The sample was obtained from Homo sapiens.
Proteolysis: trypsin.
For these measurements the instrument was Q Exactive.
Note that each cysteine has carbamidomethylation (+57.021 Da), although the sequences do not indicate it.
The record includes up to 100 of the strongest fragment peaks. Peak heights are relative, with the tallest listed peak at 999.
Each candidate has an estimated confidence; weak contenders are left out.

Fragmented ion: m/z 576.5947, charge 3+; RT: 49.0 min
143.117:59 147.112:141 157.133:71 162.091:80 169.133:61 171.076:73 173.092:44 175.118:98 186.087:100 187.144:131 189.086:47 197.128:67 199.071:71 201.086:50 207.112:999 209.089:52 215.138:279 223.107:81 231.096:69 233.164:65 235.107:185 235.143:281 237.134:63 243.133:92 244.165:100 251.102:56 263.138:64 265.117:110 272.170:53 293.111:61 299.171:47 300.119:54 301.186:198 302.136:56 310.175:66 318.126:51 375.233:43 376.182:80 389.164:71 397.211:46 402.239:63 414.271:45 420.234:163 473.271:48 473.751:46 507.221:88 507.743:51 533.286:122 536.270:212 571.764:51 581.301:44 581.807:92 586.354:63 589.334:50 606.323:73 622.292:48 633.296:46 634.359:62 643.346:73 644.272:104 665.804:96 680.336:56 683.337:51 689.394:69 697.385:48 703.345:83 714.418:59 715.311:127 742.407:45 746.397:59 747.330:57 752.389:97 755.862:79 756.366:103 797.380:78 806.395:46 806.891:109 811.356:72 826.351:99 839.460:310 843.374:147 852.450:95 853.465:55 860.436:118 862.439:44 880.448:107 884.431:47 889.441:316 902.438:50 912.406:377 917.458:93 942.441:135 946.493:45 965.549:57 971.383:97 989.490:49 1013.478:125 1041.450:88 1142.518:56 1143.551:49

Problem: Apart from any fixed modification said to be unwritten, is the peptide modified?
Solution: None.

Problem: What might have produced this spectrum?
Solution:
* SFYSTEAVQAHMNDK - 99%

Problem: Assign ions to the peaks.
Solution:
m/z 147.112: y(1)
m/z 207.112: a(2)
m/z 235.107: b(2)
m/z 299.171: AVQ internal
m/z 300.119: STE-H2O internal
m/z 302.136: TEA internal
m/z 318.126: STE internal
m/z 376.182: y(3)
m/z 389.164: STEA internal
m/z 507.221: y(4)
m/z 571.764: y(10)(2+)
m/z 622.292: y(11)(2+)
m/z 644.272: y(5)
m/z 665.804: y(12)(2+)
m/z 715.311: y(6)
m/z 747.330: y(13)(2+)
m/z 826.351: y(7)-NH3
m/z 843.374: y(7)
m/z 942.441: y(8)
m/z 1013.478: y(9)
m/z 1142.518: y(10)

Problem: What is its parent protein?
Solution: Cytoplasmic 60S subunit biogenesis factor ZNF622 (ZNF622, Q969S3), residues 314 to 328.

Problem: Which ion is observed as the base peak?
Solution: The peak at m/z 207.112 is the ion a(2), which here means the first 2 residues (SF), charge 1+, minus CO.

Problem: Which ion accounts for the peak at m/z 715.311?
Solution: It is y(6) at m/z 715.311: the last 6 residues (AHMNDK), charge 1+.

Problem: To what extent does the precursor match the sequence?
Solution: Error in ppm: +0.1 (calculated m/z 576.5946).